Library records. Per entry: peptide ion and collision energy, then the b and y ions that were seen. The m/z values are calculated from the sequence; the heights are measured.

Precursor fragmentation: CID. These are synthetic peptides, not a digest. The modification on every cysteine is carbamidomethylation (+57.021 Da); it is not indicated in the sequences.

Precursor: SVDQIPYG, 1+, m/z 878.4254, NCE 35
302.135=300 [b3+]
336.155=1000 [y3+]
430.193=900 [b4+]
449.239=300 [y4+]
543.277=10000 [b5+]
640.330=200 [b6+]
692.325=200 [y6+]
803.393=1200 [b7+]

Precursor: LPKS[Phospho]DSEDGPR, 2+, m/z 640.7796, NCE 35
211.144=100 [b2+]
272.172=200 [y2+]
287.135=200 [y5++]
329.193=9600 [y3+]
330.651=800 [y6++]
339.239=2000 [b3+]
388.164=200 [y7++]
419.173=100 [b7++]
444.220=1300 [y4+]
505.197=300 [b9++]
506.237=200 [b4+]
535.711=10000 [y9++]
553.724=400 [b10++]
573.263=1500 [y5+]
584.238=8301 [y10++]
621.264=2600 [b5+]
660.295=2300 [y6+]
775.322=1400 [y7+]
837.339=800 [b7+]
942.320=2000 [y8+]
952.366=3799 [b8+]
1009.387=200 [b9+]
1070.415=700 [y9+]
1106.440=700 [b10+]

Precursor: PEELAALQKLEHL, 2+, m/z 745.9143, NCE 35
227.103=600 [b2+]
269.161=1300 [y2+]
356.145=2400 [b3+]
398.203=500 [y3+]
440.766=500 [y7++]
469.229=1700 [b4+]
476.285=200 [y8++]
490.774=100 [b9++]
511.287=1200 [y4+]
511.803=1100 [y9++]
540.266=1300 [b5+]
547.316=200 [b10++]
568.345=400 [y10++]
611.304=2700 [b6+]
611.838=500 [b11++]
632.867=2300 [y11++]
639.382=1899 [y5+]
680.367=10000 [b12++]
697.388=1600 [y12++]
724.388=1899 [b7+]
767.441=1600 [y6+]
852.446=1400 [b8+]
880.525=3101 [y7+]
951.562=5098 [y8+]
980.541=700 [b9+]
1022.599=3401 [y9+]
1093.625=1300 [b10+]
1135.683=1300 [y10+]
1222.668=4099 [b11+]
1264.726=700 [y11+]

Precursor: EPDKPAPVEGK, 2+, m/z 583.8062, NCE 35
204.134=3000 [y2+]
227.103=300 [b2+]
319.661=100 [b6++]
333.177=500 [y3+]
342.130=200 [b3+]
349.198=200 [y7++]
413.245=4500 [y8++]
470.225=300 [b4+]
470.759=3701 [y9++]
510.753=400 [b10++]
519.285=8501 [y10++]
529.298=2400 [y5+]
567.277=300 [b5+]
600.335=200 [y6+]
638.314=200 [b6+]
697.388=10000 [y7+]
825.483=1700 [y8+]
834.436=200 [b8+]
940.510=600 [y9+]
963.478=1700 [b9+]
1020.500=1100 [b10+]

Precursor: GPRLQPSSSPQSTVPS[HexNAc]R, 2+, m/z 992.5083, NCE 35
311.183=900 [b3+]
424.267=1000 [b4+]
455.741=100 [b9++]
465.230=300 [y2+]
537.775=300 [y8++]
552.325=2900 [b5+]
562.283=4399 [y3+]
568.296=100 [b11++]
611.812=100 [b12++]
624.807=400 [y10++]
661.352=1300 [y4+]
662.336=800 [b13++]
711.870=100 [b14++]
736.410=500 [b7+]
762.399=800 [y5+]
823.442=1500 [b8+]
849.431=1200 [y6+]
905.453=600 [b16++]
910.474=2400 [b9+]
915.471=6802 [y15++]
963.998=900 [y16++]
977.490=6699 [y7+]
1007.527=100 [b10+]
1074.543=4199 [y8+]
1135.585=1600 [b11+]
1161.575=1899 [y9+]
1222.617=700 [b12+]
1248.607=1500 [y10+]
1323.665=1500 [b13+]
1335.639=600 [y11+]
1422.734=10000 [b14+]
1432.691=8301 [y12+]
1519.786=300 [b15+]
1560.750=900 [y13+]
1673.834=3000 [y14+]
1809.898=1700 [b16+]
1829.935=200 [y15+]

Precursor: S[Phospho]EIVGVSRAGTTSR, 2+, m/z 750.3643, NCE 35
262.151=500 [y2+]
363.199=300 [y3+]
410.132=500 [b3+]
418.223=1000 [y8++]
464.246=400 [y4+]
467.757=600 [y9++]
490.234=100 [b9++]
496.268=4299 [y10++]
509.201=800 [b4+]
521.268=600 [y5+]
545.802=4700 [y11++]
566.222=200 [b5+]
569.269=200 [b11++]
592.305=700 [y6+]
602.344=7100 [y12++]
663.308=100 [b13++]
665.291=300 [b6+]
666.865=10000 [y13++]
835.438=700 [y8+]
908.424=500 [b8+]
979.461=100 [b9+]
1036.482=100 [b10+]
1137.530=100 [b11+]
1238.578=100 [b12+]
1325.610=200 [b13+]